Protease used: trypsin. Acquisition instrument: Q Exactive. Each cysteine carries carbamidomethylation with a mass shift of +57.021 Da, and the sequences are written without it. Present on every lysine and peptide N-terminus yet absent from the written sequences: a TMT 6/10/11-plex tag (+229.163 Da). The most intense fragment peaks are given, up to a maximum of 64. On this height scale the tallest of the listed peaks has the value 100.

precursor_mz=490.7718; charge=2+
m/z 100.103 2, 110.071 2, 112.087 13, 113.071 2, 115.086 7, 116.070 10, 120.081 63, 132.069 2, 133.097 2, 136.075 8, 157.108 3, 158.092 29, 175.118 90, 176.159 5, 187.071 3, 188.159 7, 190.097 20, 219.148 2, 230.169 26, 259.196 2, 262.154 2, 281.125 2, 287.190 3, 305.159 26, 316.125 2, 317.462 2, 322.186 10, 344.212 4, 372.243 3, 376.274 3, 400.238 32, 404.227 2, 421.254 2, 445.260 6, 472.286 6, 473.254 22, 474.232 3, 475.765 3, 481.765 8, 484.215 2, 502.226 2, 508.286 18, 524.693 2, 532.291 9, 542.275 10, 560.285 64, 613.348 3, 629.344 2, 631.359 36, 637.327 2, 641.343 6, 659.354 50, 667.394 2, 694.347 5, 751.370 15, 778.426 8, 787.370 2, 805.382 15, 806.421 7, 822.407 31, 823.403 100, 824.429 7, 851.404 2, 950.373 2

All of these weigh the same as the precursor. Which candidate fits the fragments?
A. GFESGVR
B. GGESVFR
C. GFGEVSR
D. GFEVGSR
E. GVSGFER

B.

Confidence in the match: 0.99
Labelled peaks:
112.087: imm R-NH3
120.081: imm F
157.108: y1-H2O
158.092: y1-NH3
175.118: y1
187.071: int(GE)
230.169: cleaved tag
259.196: a1
287.190: b1
305.159: y2-NH3
322.186: y2
344.212: b2
404.227: y3-NH3
421.254: y3
445.260: a3
473.254: b3
481.765: parent-H2O++
508.286: y4
532.291: a4
542.275: b4-H2O
560.285: b4
631.359: a5
637.327: y5
641.343: b5-H2O
659.354: b5
694.347: y6
778.426: a6
806.421: b6